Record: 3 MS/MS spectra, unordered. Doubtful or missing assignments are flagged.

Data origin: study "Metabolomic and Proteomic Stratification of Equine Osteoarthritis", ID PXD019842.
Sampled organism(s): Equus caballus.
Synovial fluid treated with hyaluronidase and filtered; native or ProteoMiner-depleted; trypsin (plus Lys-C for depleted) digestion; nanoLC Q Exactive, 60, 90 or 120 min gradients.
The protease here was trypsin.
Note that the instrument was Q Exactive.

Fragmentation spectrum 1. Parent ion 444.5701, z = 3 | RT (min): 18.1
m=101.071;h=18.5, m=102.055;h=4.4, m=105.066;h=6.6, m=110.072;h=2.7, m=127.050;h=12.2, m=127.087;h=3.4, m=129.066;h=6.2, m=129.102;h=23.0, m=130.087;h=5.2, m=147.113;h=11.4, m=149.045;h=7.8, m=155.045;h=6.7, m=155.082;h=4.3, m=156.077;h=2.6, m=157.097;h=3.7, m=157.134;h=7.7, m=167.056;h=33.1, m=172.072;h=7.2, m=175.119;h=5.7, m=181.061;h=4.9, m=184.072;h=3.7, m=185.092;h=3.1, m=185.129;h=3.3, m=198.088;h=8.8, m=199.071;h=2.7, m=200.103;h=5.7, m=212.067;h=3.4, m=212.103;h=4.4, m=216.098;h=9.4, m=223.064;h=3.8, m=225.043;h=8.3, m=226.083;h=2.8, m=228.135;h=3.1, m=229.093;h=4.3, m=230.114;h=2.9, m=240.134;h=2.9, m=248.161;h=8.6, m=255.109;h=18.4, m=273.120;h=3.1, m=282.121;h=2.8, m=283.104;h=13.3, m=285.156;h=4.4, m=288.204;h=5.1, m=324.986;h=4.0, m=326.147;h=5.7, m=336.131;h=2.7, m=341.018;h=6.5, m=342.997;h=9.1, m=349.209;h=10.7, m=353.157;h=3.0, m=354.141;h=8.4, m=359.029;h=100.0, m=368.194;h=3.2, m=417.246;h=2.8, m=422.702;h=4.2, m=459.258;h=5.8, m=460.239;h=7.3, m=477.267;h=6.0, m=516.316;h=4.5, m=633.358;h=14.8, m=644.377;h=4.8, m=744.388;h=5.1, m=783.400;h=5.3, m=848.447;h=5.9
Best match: GNGAAISQGVQTTK
Confidence: 99%
Peak assignments: 147.11 y1; 248.16 y2; 349.21 y3; 477.27 y4; 633.36 y6; 848.45 y8; 172.07 b2; 229.09 b3; 129.10 y1-H2O; 130.09 y1-NH3; 459.26 y4-H2O; 460.24 y4-NH3; 744.39 y7-NH3; 155.05 b2-NH3; 212.07 b3-NH3; 282.12 b4-H2O; 283.10 b4-NH3; 353.16 b5-H2O; 354.14 b5-NH3; 200.10 int(GAA); 255.11 int(SQG-H2O); 273.12 int(SQG); 285.16 int(QGV); 101.07 immonium Q

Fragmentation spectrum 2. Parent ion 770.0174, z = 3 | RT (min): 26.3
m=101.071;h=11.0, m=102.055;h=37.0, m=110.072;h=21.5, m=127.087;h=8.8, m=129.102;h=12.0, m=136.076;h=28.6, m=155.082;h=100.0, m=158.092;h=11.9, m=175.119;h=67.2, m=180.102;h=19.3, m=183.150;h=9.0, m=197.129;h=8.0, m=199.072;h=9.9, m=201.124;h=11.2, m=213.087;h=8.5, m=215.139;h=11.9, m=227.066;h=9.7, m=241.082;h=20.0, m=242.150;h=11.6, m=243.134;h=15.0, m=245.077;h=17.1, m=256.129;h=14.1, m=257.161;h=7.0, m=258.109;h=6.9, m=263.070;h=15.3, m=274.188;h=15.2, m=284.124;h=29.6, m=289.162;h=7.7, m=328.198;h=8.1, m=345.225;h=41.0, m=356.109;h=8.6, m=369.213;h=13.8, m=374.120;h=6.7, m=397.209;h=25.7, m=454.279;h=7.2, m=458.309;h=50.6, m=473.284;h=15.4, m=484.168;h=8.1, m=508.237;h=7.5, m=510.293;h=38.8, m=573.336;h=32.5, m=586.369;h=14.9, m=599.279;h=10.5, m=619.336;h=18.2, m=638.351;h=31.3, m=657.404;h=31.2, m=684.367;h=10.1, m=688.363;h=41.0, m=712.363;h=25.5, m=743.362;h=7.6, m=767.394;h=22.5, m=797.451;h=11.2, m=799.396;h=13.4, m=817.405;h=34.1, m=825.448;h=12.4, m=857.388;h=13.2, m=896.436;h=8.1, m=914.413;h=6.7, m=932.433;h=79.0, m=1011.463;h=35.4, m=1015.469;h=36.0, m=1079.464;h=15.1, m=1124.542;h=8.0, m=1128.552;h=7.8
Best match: (+57.02)-AMELLQEEDLM(+15.99)DEDDIAVR
Confidence: 40%
Alternative assignments: AMELLQE(+57.02)EDLM(+15.99)DEDDIAVR 5%; AMELLQEE(+57.02)DLM(+15.99)DEDDIAVR 5%; AMELLQEED(+57.02)LM(+15.99)DEDDIAVR 5%
The site of the modification is ambiguous.
Peak assignments for the leading candidate: 175.12 y1; 274.19 y2; 345.23 y3; 458.31 y4; 573.34 y5; 688.36 y6; 817.41 y7; 932.43 y8; 1079.46 y9; 158.09 y1-NH3; 257.16 y2-NH3; 328.20 y3-NH3; 799.40 y7-H2O; 914.41 y8-H2O; 1015.47 y9-CH4SO; 1128.55 y10-CH4SO; 101.07 a1; 356.11 int(EED-H2O); 374.12 int(EED); 102.06 immonium E

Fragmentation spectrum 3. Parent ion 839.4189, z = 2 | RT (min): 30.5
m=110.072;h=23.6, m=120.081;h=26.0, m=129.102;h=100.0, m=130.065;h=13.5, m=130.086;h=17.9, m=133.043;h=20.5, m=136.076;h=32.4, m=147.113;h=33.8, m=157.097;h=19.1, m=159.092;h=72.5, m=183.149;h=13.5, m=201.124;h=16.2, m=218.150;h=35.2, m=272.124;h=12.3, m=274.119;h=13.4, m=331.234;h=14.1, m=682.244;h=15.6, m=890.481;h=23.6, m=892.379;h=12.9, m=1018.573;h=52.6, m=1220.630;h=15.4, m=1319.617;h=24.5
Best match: GVDWSDPLPVC(+57.02)VIAK with a sodium ion in place of a proton (+21.982 Da) (unlocalised)
Confidence: 90%
Peak assignments: 147.11 y1; 218.15 y2; 331.23 y3; 1220.63 y11; 157.10 b2; 272.12 b3; 682.24 b6; 892.38 b8; 130.09 y1-NH3; 201.12 y2-NH3; 129.10 a2; 274.12 int(WS); 133.04 immonium C(cam); 159.09 immonium W